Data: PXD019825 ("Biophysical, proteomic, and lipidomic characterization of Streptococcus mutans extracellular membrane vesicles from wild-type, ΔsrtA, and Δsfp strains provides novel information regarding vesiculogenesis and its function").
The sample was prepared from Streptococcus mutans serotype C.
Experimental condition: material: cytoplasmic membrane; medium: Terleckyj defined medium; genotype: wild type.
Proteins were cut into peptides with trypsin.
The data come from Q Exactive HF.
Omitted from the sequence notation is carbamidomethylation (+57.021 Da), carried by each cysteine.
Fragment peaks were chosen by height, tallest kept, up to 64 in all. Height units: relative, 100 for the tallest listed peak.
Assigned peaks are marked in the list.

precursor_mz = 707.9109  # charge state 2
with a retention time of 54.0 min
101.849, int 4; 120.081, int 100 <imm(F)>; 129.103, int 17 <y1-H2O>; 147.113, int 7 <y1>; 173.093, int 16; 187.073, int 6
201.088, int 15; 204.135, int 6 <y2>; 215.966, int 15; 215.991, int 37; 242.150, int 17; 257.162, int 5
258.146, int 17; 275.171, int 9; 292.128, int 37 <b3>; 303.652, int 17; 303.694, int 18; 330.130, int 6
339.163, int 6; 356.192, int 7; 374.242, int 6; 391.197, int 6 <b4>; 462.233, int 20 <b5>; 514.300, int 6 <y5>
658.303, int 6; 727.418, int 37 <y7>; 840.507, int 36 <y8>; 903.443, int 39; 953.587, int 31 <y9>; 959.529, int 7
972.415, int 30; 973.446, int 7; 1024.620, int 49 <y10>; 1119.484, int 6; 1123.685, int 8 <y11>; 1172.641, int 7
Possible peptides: {"SGFVAILGRPNVGK": "99%"}
Modifications: none | Monoisotopic mass: 1413.8092 Da | Precursor error: -1.4 ppm | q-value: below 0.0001 | Neutral mass: 1413.807 Da | Stretches of unproven order: S1-F3, G8-R9, P10-V12